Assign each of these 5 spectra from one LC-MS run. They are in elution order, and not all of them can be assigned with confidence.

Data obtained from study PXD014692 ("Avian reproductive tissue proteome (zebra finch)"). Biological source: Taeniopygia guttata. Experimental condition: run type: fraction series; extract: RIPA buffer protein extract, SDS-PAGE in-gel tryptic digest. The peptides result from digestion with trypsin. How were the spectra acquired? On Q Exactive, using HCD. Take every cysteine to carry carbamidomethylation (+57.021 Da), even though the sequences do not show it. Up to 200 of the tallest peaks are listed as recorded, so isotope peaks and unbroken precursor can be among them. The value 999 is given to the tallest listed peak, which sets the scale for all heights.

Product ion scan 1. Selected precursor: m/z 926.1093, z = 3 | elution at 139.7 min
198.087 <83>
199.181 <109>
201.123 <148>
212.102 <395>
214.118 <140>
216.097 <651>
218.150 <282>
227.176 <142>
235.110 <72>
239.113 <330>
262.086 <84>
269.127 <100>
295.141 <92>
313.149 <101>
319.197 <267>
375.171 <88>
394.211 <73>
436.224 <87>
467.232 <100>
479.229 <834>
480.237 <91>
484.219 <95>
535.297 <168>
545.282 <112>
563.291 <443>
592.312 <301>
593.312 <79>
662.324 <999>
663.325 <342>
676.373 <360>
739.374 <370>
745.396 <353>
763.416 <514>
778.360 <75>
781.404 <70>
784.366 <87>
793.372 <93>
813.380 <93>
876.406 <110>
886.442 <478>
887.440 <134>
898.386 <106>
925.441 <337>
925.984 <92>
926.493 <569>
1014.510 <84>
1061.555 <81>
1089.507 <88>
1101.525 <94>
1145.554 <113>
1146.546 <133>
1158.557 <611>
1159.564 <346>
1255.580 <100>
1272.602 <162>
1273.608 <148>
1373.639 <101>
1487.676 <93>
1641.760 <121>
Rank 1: HVGPGVLSMAN[+0.9840]AGPNTNGSQFFICTAK
Posterior probability: 60%
Alternatives: HVGPGVLSMANAGPN[+0.9840]TNGSQFFICTAK (confidence 15%); HVGPGVLSMANAGPNTNGSQFFICTAK selected as M+1 (confidence 10%)
Fragment ions (first sequence): 218.15 y2 +AK, 319.20 y3 +T, 479.23 y4 +C, 592.31 y5 +I, 739.37 y6 +F, 886.44 y7 +F, 1014.51 y8 +Q, 1101.53 y9 +S, 1158.56 y10 +G, 1272.60 y11 +N, 1373.64 y12 +T, 1487.68 y13 +N, 1641.76 y15 +GP, 201.12 y2-NH3, 1255.58 y11-NH3, 784.37 y14-NH3^2, 212.10 GPG internal, 295.14 PNT-H2O internal, 313.15 PNT internal, 375.17 ICT internal, 593.31 y5 13C, 887.44 y7 13C, 1159.56 y10 13C, 1273.61 y11 13C

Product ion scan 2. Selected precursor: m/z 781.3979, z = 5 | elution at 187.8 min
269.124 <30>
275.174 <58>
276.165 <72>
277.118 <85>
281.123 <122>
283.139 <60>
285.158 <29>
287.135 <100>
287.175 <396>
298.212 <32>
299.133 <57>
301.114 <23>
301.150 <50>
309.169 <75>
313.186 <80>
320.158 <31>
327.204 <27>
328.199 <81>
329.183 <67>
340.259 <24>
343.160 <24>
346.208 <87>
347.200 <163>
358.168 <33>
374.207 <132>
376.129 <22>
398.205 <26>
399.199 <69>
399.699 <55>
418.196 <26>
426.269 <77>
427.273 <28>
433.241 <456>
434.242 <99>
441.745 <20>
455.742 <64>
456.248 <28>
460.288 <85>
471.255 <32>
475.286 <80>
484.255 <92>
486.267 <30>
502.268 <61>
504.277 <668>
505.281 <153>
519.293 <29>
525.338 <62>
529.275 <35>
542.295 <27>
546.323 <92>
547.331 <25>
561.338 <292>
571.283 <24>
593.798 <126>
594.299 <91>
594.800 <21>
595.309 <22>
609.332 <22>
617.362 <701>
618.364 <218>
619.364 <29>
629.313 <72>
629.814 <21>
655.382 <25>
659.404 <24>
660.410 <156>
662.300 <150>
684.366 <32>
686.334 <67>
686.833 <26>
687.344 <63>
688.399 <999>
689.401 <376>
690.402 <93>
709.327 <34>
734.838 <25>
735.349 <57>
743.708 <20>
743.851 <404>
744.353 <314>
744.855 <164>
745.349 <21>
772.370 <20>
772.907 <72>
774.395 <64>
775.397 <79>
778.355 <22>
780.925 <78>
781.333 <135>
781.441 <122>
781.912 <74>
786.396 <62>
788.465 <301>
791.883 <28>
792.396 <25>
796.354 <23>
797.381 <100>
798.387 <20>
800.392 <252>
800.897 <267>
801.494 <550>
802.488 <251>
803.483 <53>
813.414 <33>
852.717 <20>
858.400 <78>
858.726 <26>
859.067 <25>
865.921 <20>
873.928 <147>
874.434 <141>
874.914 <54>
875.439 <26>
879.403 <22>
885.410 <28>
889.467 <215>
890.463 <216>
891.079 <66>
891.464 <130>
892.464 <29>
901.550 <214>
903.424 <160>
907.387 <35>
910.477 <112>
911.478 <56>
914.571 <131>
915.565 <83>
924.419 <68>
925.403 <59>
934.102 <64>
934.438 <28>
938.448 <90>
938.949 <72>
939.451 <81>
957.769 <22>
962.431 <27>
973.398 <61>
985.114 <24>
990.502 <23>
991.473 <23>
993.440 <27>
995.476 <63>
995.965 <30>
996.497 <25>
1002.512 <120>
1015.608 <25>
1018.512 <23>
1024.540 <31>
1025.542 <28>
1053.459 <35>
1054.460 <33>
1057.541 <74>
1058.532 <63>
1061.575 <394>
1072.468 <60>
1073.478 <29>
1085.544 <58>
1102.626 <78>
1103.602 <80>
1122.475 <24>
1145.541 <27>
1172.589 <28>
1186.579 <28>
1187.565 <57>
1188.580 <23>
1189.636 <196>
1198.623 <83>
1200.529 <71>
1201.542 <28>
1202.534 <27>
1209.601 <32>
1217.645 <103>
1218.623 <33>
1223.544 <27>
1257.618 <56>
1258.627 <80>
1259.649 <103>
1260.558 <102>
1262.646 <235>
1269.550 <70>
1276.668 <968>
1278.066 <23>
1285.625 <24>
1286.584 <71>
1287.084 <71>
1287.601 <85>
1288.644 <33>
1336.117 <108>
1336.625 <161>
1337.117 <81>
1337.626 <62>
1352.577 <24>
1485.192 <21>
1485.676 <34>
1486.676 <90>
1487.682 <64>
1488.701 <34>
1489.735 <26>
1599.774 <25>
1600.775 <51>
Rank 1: YGVKPHDIFEANDLFENTN[+0.9840]HTQVQSTLIALASQAK selected as M+2
Posterior probability: 45%
Alternatives: YGVKPHDIFEANDLFEN[+0.9840]TNHTQVQSTLIALASQAK selected as M+2 (confidence 25%); YGVKPHDIFEANDLFENTNHTQ[+0.9840]VQSTLIALASQAK selected as M+2 (confidence 10%); YGVKPHDIFEANDLFENTNHTQVQSTLIALASQAK selected as M+3 (confidence 5%)
Fragment ions (first sequence): 346.21 y3 +QAK, 433.24 y4 +S, 504.28 y5 +A, 617.36 y6 +L, 688.40 y7 +A, 801.49 y8 +I, 914.57 y9 +L, 1015.61 y10 +T, 1102.63 y11 +S, 320.16 b3 +YGV, 797.38 b7, 399.20 b7^2, 910.48 b8 +I, 455.74 b8^2, 1057.54 b9 +F, 529.28 b9^2, 1186.58 b10 +E, 593.80 b10^2, 1257.62 b11 +A, 629.31 b11^2, 686.33 b12^2 +N, 1486.68 b13 +D, 743.85 b13^2, 1599.77 b14 +L, 800.39 b14^2, 873.93 b15^2 +F, 938.45 b16^2 +E, 995.48 b17^2 +N, 1286.58 b22^2, 1336.12 b23^2 +V, 891.08 b23^3, 328.20 y3-H2O, 329.18 y3-NH3, 486.27 y5-H2O, 734.84 b13-H2O^2, 735.35 b13-NH3^2, 791.88 b14-NH3^2, 1278.07 b22-NH3^2, 1485.19 b26-H2O^2, 269.12 ASQ-H2O internal, 277.12 FE internal, 287.14 ASQ internal, 298.21 LIA internal, 301.11 AND internal, 343.16 NDL internal, 358.17 ASQA internal, 399.70 b7^2 13C, 434.24 y4 13C, 456.25 b8^2 13C, 505.28 y5 13C, 594.30 b10^2 13C, 594.80 b10^2 13C2, 618.36 y6 13C, 619.36 y6 13C2, 629.81 b11^2 13C, 686.83 b12^2 13C, 689.40 y7 13C, 690.40 y7 13C2, 744.35 b13^2 13C, 744.86 b13^2 13C2, 798.39 b7 13C, 800.90 b14^2 13C, 874.43 b15^2 13C, 911.48 b8 13C, 938.95 b16^2 13C, 939.45 b16^2 13C2, 1258.63 b11 13C, 1287.08 b22^2 13C, 1336.63 b23^2 13C, 1337.12 b23^2 13C2, 1337.63 b23^2 13C3, 1487.68 b13 13C, 1600.78 b14 13C

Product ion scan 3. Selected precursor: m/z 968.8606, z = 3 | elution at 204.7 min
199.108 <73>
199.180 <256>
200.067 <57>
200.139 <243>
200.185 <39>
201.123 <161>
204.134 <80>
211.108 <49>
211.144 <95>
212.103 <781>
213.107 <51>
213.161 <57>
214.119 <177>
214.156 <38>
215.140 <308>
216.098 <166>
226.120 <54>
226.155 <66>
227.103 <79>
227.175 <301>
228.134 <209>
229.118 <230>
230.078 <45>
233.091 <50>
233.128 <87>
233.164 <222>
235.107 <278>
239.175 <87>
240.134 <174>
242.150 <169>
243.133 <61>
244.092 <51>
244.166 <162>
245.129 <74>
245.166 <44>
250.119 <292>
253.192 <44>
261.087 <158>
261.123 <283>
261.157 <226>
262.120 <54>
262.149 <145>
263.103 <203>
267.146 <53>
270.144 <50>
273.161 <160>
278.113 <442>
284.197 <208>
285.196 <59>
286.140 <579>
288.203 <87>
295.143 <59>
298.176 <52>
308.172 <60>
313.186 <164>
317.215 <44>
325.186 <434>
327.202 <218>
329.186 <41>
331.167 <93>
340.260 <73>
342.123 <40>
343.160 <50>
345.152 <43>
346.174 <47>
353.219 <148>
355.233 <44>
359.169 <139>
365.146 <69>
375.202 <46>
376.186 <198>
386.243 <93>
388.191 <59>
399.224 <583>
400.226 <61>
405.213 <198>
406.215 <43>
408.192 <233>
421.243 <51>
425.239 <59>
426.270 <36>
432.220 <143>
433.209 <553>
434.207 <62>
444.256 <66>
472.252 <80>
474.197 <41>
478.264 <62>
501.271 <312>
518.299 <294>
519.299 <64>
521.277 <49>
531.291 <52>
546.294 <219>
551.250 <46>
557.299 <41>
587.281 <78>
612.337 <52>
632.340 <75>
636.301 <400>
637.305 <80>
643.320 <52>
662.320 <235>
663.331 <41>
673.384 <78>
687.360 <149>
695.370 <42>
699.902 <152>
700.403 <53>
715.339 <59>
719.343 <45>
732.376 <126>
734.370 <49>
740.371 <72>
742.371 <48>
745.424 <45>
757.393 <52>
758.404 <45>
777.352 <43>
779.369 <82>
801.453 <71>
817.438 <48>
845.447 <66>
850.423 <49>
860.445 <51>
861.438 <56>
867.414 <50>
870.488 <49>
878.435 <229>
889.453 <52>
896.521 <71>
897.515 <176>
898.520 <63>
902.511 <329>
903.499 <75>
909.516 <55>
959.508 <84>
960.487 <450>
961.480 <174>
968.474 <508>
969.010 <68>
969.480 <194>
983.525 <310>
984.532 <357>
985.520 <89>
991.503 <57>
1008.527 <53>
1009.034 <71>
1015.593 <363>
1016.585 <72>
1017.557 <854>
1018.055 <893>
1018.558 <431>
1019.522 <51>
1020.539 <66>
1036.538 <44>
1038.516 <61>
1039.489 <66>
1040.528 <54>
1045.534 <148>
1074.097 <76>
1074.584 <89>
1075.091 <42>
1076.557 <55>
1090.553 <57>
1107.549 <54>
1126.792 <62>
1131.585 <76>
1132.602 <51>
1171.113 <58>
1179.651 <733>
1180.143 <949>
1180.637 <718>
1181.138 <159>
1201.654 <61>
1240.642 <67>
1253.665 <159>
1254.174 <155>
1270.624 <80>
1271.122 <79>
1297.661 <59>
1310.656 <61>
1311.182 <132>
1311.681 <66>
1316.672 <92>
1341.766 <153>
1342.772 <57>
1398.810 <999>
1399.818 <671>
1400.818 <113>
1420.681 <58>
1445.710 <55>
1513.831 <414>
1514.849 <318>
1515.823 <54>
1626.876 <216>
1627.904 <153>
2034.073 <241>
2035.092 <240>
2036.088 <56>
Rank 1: LGLDFPNLPYFIDGPTKLTQSNAILR selected as M+1
Posterior probability: 70%
Alternatives: LGLDFPN[+0.9840]LPYFIDGPTKLTQSNAILR (confidence 20%)
Fragment ions (first sequence): 288.20 y2 +LR, 801.45 y7, 902.51 y8 +T, 1015.59 y9 +L, 1341.77 y12 +PTK, 1398.81 y13 +G, 699.90 y13^2, 1513.83 y14 +D, 2034.07 y18, 1017.56 y18^2, 1074.10 y19^2 +L, 1179.65 y21^2 +PN, 284.20 b3 +LGL, 399.22 b4 +D, 546.29 b5 +F, 757.39 b7 +PN, 870.49 b8 +L, 1171.11 y21-NH3^2, 740.37 b7-NH3, 518.30 a5, 286.14 GLD internal, 325.19 PNL internal, 327.20 PTK internal, 359.17 FPN internal, 376.19 LDF internal, 408.19 PYF internal, 433.21 GLDF internal, 472.25 FPNL internal, 474.20 DFPN internal, 521.28 LPYF internal, 636.30 PYFID internal, 732.38 PNLPYF internal, 400.23 b4 13C, 519.30 a5 13C, 637.31 PYFID internal 13C, 700.40 y13^2 13C, 1018.06 y18^2 13C, 1018.56 y18^2 13C2, 1180.14 y21^2 13C, 1180.64 y21^2 13C2, 1181.14 y21^2 13C3, 1342.77 y12 13C, 1399.82 y13 13C, 1400.82 y13 13C2, 2035.09 y18 13C, 2036.09 y18 13C2

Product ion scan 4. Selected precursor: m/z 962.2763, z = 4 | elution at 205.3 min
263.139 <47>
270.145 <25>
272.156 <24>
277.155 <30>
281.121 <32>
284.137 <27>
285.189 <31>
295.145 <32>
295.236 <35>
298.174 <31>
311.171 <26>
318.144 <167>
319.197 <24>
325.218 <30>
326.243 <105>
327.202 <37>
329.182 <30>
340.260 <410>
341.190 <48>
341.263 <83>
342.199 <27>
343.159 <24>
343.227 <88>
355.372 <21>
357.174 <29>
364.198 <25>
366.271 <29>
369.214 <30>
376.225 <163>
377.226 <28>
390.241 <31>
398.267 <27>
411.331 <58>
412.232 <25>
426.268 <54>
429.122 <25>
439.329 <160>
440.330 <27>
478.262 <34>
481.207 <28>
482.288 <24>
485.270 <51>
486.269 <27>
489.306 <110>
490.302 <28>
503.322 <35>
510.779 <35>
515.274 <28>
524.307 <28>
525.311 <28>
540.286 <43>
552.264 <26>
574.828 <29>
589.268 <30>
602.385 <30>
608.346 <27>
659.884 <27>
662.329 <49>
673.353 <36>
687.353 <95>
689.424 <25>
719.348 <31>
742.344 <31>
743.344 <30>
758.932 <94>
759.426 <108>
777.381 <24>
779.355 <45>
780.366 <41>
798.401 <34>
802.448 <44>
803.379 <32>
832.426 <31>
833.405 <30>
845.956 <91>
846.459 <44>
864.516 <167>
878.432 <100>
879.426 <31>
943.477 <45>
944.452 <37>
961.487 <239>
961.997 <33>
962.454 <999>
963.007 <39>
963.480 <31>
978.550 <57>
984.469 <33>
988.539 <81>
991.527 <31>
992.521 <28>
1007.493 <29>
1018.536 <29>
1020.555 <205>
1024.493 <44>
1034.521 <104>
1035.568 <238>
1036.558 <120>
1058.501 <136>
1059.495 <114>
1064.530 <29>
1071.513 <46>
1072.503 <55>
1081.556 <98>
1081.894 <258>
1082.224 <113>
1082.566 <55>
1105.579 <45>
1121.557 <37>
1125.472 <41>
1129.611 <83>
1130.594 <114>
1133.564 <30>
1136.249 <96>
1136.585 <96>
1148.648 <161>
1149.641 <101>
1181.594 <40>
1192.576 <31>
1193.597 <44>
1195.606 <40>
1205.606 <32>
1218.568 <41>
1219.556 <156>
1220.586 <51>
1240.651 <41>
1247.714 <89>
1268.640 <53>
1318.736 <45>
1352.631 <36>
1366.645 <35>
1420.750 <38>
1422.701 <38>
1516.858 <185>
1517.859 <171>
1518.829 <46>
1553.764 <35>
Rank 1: LLIVYPWTQRFFASFGN[+0.9840]LSSPTAVLGNPKVQAHGK selected as M+1
Posterior probability: 45%
Alternatives: LLIVYPWTQRFFASFGNLSSPTAVLGNPKVQAHGK selected as M+2 (confidence 40%)
Fragment ions (first sequence): 341.19 y3 +HGK, 412.23 y4 +A, 540.29 y5 +Q, 864.52 y8 +PKV, 978.55 y9 +N, 1035.57 y10 +G, 1148.65 y11 +L, 574.83 y11^2, 1247.71 y12 +V, 1318.74 y13 +A, 659.88 y13^2, 1516.86 y15 +PT, 758.93 y15^2, 802.45 y16^2 +S, 845.96 y17^2 +S, 988.54 y20^2 +GN[+0.9840]L, 1105.58 y22^2 +SF, 1081.89 y30^3, 1136.25 y31^3 +Y, 340.26 b3 +LLI, 439.33 b4 +V, 602.39 b5 +Y, 1018.54 y10-NH3, 1205.61 y24-H2O^2, 411.33 a4, 270.15 PTA internal, 326.24 LIV internal, 357.17 SPTA internal, 369.21 PTAV internal, 376.23 IVY internal, 489.31 LIVY internal, 341.26 b3 13C, 377.23 IVY internal 13C, 440.33 b4 13C, 846.46 y17^2 13C, 1082.22 y30^3 13C, 1082.57 y30^3 13C2, 1136.59 y31^3 13C, 1517.86 y15 13C

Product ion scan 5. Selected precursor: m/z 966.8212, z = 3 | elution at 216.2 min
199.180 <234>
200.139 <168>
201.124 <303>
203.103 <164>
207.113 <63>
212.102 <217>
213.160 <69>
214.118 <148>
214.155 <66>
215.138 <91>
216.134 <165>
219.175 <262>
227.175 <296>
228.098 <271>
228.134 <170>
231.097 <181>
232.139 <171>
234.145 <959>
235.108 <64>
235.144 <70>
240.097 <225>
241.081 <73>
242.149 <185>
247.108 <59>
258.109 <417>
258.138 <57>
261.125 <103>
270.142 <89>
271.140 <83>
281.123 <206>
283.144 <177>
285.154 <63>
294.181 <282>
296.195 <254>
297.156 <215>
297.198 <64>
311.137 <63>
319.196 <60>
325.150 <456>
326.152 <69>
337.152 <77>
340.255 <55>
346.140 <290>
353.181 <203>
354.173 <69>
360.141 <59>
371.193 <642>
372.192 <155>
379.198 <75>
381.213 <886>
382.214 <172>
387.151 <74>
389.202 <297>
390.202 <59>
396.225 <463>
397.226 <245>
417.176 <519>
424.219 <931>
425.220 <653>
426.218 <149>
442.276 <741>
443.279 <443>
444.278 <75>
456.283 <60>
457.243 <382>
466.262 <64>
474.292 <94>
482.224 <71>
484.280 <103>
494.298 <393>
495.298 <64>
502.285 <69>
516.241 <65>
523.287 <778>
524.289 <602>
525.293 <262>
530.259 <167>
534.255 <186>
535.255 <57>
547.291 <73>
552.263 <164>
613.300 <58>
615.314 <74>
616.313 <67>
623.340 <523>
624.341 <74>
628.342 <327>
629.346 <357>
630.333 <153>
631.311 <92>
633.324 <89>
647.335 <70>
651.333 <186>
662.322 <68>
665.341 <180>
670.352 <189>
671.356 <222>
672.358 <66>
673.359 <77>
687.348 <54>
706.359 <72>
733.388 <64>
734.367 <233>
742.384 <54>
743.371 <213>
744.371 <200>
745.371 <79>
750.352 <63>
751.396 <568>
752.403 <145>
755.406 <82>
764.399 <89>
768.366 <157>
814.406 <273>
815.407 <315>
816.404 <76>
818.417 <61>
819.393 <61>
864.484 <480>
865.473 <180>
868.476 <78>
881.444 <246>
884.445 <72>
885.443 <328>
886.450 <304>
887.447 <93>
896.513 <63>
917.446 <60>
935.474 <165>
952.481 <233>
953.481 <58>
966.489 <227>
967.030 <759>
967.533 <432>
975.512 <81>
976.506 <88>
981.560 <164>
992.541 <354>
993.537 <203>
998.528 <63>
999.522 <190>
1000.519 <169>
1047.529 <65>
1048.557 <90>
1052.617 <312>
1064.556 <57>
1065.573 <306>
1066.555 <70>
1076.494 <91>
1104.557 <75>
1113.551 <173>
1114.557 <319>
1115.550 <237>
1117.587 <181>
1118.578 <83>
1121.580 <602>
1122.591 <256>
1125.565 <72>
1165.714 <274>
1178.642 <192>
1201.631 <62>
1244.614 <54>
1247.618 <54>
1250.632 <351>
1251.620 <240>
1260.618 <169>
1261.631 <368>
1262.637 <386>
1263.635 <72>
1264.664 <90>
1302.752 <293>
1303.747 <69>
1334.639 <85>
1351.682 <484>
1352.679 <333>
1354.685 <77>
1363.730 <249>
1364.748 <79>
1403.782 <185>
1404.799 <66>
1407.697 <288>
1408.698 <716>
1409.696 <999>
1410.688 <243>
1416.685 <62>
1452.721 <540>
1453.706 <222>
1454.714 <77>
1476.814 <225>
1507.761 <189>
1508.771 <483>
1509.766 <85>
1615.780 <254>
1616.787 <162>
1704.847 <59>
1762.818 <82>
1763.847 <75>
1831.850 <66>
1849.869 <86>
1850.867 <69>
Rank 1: ISSTLYVGNLSFYTTEEQIQELFSK selected as M+1
Posterior probability: 99%
Alternatives: none found
Elemental formula: C132H201N29O44
Fragment ions: 234.15 y2 +SK, 381.21 y3 +F, 494.30 y4 +L, 623.34 y5 +E, 751.40 y6 +Q, 864.48 y7 +I, 992.54 y8 +Q, 1121.58 y9 +E, 1250.63 y10 +E, 1351.68 y11 +T, 1452.72 y12 +T, 1615.78 y13 +Y, 1849.87 y15 +SF, 201.12 b2 +IS, 389.20 b4 +ST, 502.29 b5 +L, 665.34 b6 +Y, 935.47 b9 +VGN, 1048.56 b10 +L, 216.13 y2-H2O, 733.39 y6-H2O, 734.37 y6-NH3, 975.51 y8-NH3, 1104.56 y9-NH3, 1334.64 y11-NH3, 1831.85 y15-H2O, 270.14 b3-H2O, 371.19 b4-H2O, 484.28 b5-H2O, 647.34 b6-H2O, 1117.59 b11-H2O, 1264.66 b12-H2O, 474.29 a5, 966.49 precursor^3, 271.14 VGN internal, 285.15 GNL internal, 360.14 TEE internal, 372.19 ELF-H2O internal, 387.15 EEQ internal, 390.20 ELF internal, 382.21 y3 13C, 495.30 y4 13C, 624.34 y5 13C, 752.40 y6 13C, 993.54 y8 13C, 1122.59 y9 13C, 1352.68 y11 13C, 1616.79 y13 13C, 1850.87 y15 13C